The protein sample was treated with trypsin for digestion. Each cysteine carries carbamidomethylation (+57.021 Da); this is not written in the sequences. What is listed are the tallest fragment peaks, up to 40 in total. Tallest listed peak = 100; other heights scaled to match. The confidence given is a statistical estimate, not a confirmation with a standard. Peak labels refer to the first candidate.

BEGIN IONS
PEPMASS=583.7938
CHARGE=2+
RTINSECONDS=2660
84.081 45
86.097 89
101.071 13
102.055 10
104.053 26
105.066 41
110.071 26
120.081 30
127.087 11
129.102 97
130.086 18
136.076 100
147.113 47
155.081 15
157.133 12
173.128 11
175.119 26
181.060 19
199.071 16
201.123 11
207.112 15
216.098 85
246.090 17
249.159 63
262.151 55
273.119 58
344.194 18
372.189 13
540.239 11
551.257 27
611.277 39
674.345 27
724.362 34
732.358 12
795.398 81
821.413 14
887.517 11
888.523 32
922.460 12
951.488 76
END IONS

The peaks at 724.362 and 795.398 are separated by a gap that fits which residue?
For a gap of 71.036, the match is alanine (A), with residue mass 71.037.

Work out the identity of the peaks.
[(136.076, "imm Y"), (86.097, "imm L/I"), (216.098, "b2"), (795.398, "y7"), (951.488, "y9"), (273.119, "b3"), (262.151, "y2"), (611.277, "y5"), (724.362, "y6"), (175.119, "y1"), (344.194, "a4"), (199.071, "b2-NH3"), (101.071, "imm Q"), (372.189, "b4"), (540.239, "y4")]

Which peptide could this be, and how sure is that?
{"SQGVAIAYDSR": 0.99}